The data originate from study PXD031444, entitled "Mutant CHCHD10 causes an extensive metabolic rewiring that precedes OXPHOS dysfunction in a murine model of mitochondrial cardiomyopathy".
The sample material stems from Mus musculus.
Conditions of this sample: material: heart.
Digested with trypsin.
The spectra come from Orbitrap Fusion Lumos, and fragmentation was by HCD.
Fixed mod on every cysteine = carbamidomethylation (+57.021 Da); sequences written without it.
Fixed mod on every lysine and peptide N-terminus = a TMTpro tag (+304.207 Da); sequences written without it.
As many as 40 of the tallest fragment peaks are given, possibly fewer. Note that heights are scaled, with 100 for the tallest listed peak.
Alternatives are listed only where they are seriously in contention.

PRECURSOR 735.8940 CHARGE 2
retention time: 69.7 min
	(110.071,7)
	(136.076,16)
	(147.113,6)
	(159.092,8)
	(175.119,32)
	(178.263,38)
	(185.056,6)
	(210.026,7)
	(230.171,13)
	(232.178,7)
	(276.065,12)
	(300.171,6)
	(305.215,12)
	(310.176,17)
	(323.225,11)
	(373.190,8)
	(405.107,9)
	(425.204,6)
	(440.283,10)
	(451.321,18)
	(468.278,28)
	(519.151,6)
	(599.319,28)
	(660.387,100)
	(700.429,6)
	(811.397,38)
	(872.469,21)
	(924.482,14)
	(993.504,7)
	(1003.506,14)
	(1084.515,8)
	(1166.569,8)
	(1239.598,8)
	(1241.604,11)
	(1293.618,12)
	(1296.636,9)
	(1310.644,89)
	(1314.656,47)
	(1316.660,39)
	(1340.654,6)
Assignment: YMPDICVIR
Probability correct: 99%
Other candidates: n/a
Modified residues: only the fixed ones | Theoretical neutral mass: 1469.7695 Da | Precursor mass error: +2.7 ppm | Intensity explained: 44% | Backbone bonds with an ion: 6 of 8 | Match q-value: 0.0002 | Source protein: Ubiquitin carboxyl-terminal hydrolase 9X (Usp9x, P70398) | Order taken from the database: P3-D4, V7-I8
Identified fragments: 175.119: y1; 660.387: y5; 872.469: y7; 1003.506: y8; 468.278: b1; 599.319: b2; 811.397: b4; 924.482: b5; 1084.515: b6; 440.283: a1; 373.190: internal-ICV; 136.076: Imm-Y; 305.215: tag ion